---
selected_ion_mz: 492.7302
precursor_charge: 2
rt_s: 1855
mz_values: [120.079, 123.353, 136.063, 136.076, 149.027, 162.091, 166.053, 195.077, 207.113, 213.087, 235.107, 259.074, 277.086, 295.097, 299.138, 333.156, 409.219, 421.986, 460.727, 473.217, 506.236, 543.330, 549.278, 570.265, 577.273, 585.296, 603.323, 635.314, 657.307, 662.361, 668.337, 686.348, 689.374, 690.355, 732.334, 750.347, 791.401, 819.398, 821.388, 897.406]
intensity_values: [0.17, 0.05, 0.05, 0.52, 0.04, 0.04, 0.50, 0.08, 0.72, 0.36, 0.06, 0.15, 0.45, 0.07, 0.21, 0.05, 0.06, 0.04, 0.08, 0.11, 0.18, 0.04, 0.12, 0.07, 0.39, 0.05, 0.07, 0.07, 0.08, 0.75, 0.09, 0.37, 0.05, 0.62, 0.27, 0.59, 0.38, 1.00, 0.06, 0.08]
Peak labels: 166.053 y1 +M[Oxidation] | 295.097 y2 +E | 635.314 y5 +RAI | 750.347 y6 +D | 897.406 y7 +F | 235.107 b2 +SF | 506.236 b4 +DR | 577.273 b5 +A | 690.355 b6 +I | 819.398 b7 +E | 277.086 y2-H2O | 686.348 y6-CH4SO | 732.334 y6-H2O | 207.113 a2 | 549.278 a5 | 662.361 a6 | 791.401 a7 | 460.727 prec-CH4SO^2 | 120.079 immonium F
Peptide call: SFDRAIEM[Oxidation]
Assignment confidence: 99%
Alternative assignments: -
Molecular formula: C41H65N11O15S; Calculated monoisotopic mass: 983.4382 Da; Precursor error: +7.7 ppm; Share of listed intensity explained: 75%; Backbone bonds with an ion: 7 of 7; Source protein: Heterogeneous nuclear ribonucleoprotein M (HNRNPM, P52272); Position in protein: 618-625; Organism: Homo sapiens

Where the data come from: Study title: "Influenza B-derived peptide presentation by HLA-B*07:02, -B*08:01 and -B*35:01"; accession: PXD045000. The biological source of the sample is Homo sapiens. Recorded for this sample: strain: C1R.B*35:01; material: B-lymphoblastoid cells; genotype: transfected with HLA-B*35:01; treatment: uninfected; extract: HLA class I peptides immunopurified with W6/32 antibody; fraction: pool 7. Protease digestion: not performed. Acquisition was done on Q Exactive.